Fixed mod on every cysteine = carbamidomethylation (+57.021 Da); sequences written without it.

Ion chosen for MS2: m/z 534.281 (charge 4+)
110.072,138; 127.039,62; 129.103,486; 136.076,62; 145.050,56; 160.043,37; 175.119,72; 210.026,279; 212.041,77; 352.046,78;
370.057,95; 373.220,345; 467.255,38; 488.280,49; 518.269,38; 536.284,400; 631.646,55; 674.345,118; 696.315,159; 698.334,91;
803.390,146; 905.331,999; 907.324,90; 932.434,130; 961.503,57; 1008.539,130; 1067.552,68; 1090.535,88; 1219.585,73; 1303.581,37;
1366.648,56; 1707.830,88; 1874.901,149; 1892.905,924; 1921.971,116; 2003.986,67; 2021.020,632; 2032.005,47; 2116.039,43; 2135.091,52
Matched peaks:
175.12  y1 +R
488.28  y4 +ELA
674.35  y6 +GE
803.39  y7 +E
932.43  y8 +E
1366.65  y12
1707.83  y15 +GQR
1892.91  y17 +GQ
631.65  y17^3+
2021.02  y18 +K
1874.90  y17-18
2003.99  y18-17
467.26  b5-17
1067.55  p^2+
110.07  imm. H
Plausible peptides:
* LKGQGQRPVTHEEGEELAR [confident]
PTMs: none
Elemental formula: C89H148N30O31
Calculated monoisotopic mass: 2133.0927 Da
Bonds covered: 9 of 18
Protein match: Rho family, small GTP binding protein Rac3, putative (ACA1_034510, L8HE18)
Residues: 131-149

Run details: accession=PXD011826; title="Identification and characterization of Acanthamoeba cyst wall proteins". Sample source (organism): Acanthamoeba castellanii str. Neff. The sample: strain: Neff; material: purified mature cyst walls. Enzymatic digestion was performed using trypsin.